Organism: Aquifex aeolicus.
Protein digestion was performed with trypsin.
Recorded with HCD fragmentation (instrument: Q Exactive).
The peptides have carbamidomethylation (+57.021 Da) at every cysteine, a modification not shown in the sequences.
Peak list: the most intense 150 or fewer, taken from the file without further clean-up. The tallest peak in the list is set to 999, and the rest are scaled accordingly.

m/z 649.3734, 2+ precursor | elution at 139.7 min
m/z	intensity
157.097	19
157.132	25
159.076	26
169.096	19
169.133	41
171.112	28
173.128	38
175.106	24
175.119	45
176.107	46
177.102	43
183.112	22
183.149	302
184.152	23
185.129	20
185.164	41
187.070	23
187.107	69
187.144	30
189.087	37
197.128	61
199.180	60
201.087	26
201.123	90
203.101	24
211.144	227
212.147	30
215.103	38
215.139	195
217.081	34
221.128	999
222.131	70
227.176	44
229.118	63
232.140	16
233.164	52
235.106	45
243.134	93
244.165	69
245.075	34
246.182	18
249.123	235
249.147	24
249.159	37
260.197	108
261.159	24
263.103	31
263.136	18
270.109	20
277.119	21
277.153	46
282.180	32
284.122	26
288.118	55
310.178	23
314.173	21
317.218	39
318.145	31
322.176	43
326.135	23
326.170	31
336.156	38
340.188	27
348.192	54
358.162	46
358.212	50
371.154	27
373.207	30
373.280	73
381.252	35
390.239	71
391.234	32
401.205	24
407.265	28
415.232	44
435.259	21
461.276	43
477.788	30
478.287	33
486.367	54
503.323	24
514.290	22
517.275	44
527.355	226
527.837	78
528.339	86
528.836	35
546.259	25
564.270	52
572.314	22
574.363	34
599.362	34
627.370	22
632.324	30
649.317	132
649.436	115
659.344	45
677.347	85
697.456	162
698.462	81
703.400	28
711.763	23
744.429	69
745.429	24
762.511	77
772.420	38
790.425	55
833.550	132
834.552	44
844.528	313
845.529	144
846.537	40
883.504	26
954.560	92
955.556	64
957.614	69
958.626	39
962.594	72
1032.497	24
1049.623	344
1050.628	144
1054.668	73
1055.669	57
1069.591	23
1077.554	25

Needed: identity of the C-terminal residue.
K, lysine.

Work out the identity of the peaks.
ion	m/z
a2	221.128
y9	1049.623
b2	249.123
y9 isotope	1050.628
y7	833.550
y2	260.197
y6	762.511
y3	373.280
y8	962.594
internal IYL	390.239
a2 isotope	222.131
internal SEA	288.118
y4	486.367
internal AIY	348.192
y7 isotope	834.552
internal AIYL	461.276
b3	336.156
b3-H2O	318.145
internal IYLL	503.323
internal SEAI	401.205
internal EAI	314.173
internal SEA-H2O	270.109

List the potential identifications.
TFSEAIYLLLK [0.99]

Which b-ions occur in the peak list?
b2 and b3.

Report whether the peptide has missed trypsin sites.
None present.

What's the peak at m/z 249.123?
That peak, m/z 249.123, is b2: the first 2 residues (TF), charge 1+.

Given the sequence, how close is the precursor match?
Calculated m/z 649.3737 implies an error of -0.5 ppm.